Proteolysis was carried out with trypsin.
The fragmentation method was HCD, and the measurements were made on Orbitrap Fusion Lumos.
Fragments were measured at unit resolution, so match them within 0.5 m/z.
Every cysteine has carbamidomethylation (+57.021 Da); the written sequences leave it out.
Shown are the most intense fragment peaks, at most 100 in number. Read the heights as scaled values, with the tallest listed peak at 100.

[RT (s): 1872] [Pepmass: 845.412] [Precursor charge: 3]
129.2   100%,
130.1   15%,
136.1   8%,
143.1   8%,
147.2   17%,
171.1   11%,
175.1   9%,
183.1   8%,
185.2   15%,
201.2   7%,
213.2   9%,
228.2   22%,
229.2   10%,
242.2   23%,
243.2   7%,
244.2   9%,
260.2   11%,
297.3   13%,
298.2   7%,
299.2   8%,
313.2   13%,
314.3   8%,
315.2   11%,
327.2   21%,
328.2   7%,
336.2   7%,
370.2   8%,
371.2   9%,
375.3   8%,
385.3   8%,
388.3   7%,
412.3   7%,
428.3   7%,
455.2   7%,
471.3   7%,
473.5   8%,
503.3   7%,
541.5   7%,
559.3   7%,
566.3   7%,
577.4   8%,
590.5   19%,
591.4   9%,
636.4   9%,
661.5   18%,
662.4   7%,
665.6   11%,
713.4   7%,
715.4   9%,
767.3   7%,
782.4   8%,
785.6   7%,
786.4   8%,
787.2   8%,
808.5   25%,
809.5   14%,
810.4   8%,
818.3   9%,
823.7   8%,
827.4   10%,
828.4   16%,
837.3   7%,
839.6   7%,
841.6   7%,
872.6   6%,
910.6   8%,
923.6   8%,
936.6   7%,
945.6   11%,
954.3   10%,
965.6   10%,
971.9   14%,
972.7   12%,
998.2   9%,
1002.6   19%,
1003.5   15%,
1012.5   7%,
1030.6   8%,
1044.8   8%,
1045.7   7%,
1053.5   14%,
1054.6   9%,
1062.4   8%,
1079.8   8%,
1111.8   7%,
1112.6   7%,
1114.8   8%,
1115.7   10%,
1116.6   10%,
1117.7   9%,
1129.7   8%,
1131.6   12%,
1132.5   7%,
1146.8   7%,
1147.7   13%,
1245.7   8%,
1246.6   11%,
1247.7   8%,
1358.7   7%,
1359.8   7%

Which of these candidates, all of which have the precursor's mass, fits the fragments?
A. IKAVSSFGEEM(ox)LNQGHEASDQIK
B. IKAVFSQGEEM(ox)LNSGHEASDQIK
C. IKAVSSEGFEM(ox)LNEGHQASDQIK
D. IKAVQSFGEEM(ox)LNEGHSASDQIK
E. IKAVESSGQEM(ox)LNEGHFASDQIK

E, peptide IKAVESSGQEM(ox)LNEGHFASDQIK.

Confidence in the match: 99%
Peak labels: y1-18 at 129.2 | y1 at 147.2 | b2 at 242.2 | y2 at 260.2 | b3 at 313.2 | y3 at 388.3 | b4 at 412.3 | y8(2+) at 473.5 | y4 at 503.3 | b5 at 541.5 | y10(2+) at 566.3 | b12-18(2+) or y17(3+) at 636.4 | y6 at 661.5 | y6 isotope at 662.4 | y18(3+) at 665.6 | b7 at 715.4 | y7 at 808.5 | y7 isotope at 809.5 | y14(2+) at 818.3 | a9 at 872.6 | y16(2+) at 910.6 | y8 at 945.6 | y17(2+) at 954.3 | y9 at 1002.6 | y20(2+) at 1111.8 | y10 at 1131.6 | y10 isotope at 1132.5 | y11 at 1245.7 | y12 at 1358.7 | y12 isotope at 1359.8